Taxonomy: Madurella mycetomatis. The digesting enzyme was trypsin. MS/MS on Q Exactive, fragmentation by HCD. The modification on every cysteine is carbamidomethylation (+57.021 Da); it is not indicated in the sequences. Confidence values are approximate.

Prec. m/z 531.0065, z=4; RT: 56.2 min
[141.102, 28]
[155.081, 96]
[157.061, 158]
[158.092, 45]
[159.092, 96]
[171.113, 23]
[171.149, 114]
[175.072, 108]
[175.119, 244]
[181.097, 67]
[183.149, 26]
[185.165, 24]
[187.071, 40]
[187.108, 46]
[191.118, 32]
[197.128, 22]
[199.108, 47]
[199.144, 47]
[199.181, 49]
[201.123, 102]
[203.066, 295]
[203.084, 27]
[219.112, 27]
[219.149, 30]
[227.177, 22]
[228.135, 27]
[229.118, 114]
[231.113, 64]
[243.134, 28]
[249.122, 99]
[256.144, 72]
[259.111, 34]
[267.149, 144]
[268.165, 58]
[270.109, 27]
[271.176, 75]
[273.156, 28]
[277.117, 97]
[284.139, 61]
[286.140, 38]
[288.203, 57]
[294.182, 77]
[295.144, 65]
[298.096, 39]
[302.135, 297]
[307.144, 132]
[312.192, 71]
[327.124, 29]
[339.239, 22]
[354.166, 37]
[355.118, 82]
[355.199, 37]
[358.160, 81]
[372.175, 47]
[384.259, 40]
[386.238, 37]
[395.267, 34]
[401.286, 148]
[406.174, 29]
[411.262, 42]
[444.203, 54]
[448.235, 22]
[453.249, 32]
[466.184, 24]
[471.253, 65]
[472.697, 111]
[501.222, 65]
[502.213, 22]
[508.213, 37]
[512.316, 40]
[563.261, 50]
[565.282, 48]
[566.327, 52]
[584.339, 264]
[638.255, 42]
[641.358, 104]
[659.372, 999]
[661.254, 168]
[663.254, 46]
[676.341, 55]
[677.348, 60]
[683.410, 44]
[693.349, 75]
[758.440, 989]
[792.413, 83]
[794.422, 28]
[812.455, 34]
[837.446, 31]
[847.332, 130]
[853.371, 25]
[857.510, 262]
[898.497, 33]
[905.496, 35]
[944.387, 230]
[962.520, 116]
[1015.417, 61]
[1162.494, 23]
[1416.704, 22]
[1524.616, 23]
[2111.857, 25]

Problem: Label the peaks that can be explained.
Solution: [(307.144, "y_2"), (444.203, "y_3"), (501.222, "y_4"), (661.254, "y_5"), (847.332, "y_6"), (944.387, "y_7"), (472.697, "y_7 2+"), (1015.417, "y_8"), (508.213, "y_8 2+"), (1162.494, "y_9"), (273.156, "b_3"), (471.253, "b_5"), (584.339, "b_6"), (683.410, "b_7"), (812.455, "b_8"), (453.249, "b_5-H2O"), (566.327, "b_6-H2O"), (159.092, "immonium W")]

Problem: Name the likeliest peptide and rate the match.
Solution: SGKPTLVEFFAPWCGHCK
Probability correct: 0.99
Probable second peptide in the scan: SDVVEELLR [z=2] - y_1 175.119, b_2 203.066, y_2 288.203, b_3 302.135, y_3 401.286, y_5 659.372, y_6 758.440, y_7 857.510